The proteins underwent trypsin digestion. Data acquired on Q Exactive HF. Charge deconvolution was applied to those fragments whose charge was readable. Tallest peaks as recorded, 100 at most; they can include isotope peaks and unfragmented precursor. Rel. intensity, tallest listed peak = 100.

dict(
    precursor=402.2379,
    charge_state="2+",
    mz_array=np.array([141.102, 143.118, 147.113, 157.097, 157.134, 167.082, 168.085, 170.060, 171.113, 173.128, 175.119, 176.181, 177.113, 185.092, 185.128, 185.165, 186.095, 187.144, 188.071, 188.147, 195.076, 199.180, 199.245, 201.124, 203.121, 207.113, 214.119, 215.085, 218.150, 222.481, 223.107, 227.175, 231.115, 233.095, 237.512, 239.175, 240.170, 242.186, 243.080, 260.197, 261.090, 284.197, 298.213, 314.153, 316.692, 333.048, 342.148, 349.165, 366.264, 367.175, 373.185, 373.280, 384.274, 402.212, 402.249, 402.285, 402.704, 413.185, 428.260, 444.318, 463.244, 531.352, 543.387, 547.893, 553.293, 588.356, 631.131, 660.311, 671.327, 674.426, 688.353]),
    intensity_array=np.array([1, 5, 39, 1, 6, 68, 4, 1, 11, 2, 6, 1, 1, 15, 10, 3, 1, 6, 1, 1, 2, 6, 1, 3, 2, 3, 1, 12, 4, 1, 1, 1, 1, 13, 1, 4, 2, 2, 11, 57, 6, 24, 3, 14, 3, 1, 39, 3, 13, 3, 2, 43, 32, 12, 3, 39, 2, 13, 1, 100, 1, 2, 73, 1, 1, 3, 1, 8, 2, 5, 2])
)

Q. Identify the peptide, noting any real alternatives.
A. EMVALLK (confidence 99%)

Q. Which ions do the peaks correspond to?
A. 143.118: int(VA-CO) | 147.113: y1 | 157.134: int(AL-CO) | 171.113: int(VA) | 185.128: int(AL) | 199.180: int(LL-CO) | 203.121: int(MV-CO) | 227.175: int(LL) | 231.115: int(MV) | 233.095: a2 | 242.186: y2-H2O | 243.080: b2-H2O | 260.197: y2 | 261.090: b2 | 284.197: int(VAL) | 298.213: int(ALL) | 342.148: b3-H2O | 373.280: y3 | 413.185: b4-H2O | 444.318: y4 | 543.387: y5 | 674.426: y6

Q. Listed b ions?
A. b2.

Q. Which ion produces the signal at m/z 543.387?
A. m/z 543.387: y5, the last 5 residues (VALLK), charge 1+.

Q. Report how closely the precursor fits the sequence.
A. Theoretical m/z 402.2384; mass error -1.3 ppm.

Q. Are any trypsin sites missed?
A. Zero missed sites.